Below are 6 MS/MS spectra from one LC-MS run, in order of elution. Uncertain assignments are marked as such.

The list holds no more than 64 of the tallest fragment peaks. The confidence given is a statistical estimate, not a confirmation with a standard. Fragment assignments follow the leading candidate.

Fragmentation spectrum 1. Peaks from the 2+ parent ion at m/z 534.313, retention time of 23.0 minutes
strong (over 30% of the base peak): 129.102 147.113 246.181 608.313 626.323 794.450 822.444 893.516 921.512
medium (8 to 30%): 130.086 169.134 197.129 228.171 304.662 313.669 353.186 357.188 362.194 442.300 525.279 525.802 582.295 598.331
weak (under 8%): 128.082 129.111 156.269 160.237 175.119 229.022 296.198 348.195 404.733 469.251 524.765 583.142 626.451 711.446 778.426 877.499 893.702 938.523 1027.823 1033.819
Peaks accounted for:
129.102,y1-H2O
129.111,a1
130.086,y1-NH3
147.113,y1
169.134,internal-PV-CO
197.129,internal-PV
228.171,y2-H2O
246.181,y2
296.198,internal-PVV
304.662,b6-H2O²⁺
313.669,b6²⁺
353.186,b7-H2O²⁺
357.188,b3
362.194,b7²⁺
442.300,y4
525.279,b5
525.802,parent-NH3²⁺
598.331,a6
608.313,b6-H2O
626.323,b6
711.446,y7
794.450,a8
822.444,b8
893.516,y9-H2O
921.512,b9
Sequence: RAEPATPVVK, probability 0.99
Theoretical neutral mass: 1066.6135 Da
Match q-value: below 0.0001

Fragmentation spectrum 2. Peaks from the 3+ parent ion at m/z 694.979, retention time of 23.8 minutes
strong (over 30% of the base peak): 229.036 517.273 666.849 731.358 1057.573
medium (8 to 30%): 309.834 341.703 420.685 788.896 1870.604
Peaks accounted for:
517.273,y5
666.849,y13²⁺
731.358,y14²⁺
1057.573,y10
Sequence: EM[Oxidation]SGSNETSSPVSEKPSASR, probability 0.60 or none of these, probability 0.40

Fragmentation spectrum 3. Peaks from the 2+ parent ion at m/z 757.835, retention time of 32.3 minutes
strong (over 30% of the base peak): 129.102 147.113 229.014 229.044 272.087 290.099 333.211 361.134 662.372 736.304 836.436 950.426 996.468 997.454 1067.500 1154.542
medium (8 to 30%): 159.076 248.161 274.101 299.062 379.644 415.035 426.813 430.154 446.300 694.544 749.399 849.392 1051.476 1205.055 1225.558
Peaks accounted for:
129.102,y1-H2O
147.113,y1
159.076,internal-AS
272.087,b3-H2O
290.099,b3
333.211,y3
361.134,b4
430.154,b5-H2O
446.300,y4
662.372,y6
749.399,y7
836.436,y8
996.468,y9
1067.500,y10
1154.542,y11
1225.558,y12
Sequence: SSDASAC[Carbamidomethyl]SSSEISVK, probability 0.99
Theoretical neutral mass: 1513.6566 Da
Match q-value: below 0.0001

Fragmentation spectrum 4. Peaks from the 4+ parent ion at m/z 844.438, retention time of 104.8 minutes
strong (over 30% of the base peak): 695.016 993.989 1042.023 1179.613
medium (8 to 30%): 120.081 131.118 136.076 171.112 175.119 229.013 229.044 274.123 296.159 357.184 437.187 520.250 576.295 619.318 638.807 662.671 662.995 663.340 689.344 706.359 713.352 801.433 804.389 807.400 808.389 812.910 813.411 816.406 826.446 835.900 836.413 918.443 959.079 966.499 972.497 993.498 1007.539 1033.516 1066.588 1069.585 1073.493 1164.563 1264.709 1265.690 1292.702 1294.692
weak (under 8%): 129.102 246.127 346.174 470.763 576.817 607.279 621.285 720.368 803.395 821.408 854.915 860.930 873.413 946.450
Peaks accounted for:
120.081,imm F
129.102,y1-H2O
136.076,imm Y
171.112,internal-VA
357.184,y7²⁺
520.250,b5
576.295,y6
619.318,b6
662.671,y19³⁺
695.016,y20³⁺
706.359,b7
713.352,y7
801.433,b8-H2O
807.400,y15-H2O²⁺
816.406,y15²⁺
826.446,y8
966.499,b9
993.498,y19²⁺
1033.516,y20-NH3²⁺
1042.023,y20²⁺
1179.613,b12
1264.709,a13
1292.702,b13
Sequence: DVAPHVSLFVGGLPPGLSPEEYSSLLHEAGATK, probability 0.90
Theoretical neutral mass: 3373.7194 Da
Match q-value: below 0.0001

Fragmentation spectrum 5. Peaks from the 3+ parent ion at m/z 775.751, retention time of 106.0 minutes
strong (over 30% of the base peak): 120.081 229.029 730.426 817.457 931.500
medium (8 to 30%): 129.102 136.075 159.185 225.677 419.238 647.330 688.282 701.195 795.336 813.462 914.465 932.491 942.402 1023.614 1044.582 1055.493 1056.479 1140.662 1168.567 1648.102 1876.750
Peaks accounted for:
120.081,imm F
419.238,y3
730.426,y6
795.336,b6
817.457,y7
914.465,y8-NH3
931.500,y8
942.402,b7
1044.582,y9
1055.493,b8
1168.567,b9
Sequence: KM[Oxidation]FENEFLLLLNSPTIPFR, probability 0.99
Theoretical neutral mass: 2324.2239 Da
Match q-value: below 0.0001

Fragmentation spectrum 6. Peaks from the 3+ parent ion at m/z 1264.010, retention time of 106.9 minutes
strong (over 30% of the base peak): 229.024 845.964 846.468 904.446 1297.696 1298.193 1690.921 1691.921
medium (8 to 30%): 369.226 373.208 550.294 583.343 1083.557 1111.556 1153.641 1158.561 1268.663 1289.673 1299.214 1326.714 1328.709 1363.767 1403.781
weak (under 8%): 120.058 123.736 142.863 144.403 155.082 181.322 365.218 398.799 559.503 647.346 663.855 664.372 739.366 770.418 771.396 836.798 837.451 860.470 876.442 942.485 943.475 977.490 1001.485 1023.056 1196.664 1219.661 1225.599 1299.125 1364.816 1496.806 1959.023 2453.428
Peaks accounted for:
365.218,internal-LPPG
663.855,y12²⁺
770.418,b8
837.451,y16-NH3²⁺
845.964,y16²⁺
846.468,y16²⁺+i
860.470,y8
1023.056,y20²⁺
1083.557,b11
1196.664,b12
1297.696,y26²⁺
1298.193,y26²⁺+i
1326.714,y12
1496.806,y14
1690.921,y16
1691.921,y16+i
Sequence: VLDLSGNALEALPPGQGLGPAEPPGLPQLQSLNLSGNR, probability 0.60 or none of these, probability 0.40

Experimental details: This sample is of Homo sapiens origin. Conditions of this sample: material: frontal cortex; clinical group: Alzheimer's disease. Proteins were cut into peptides with trypsin. Fragmentation: HCD; instrument: Orbitrap Eclipse.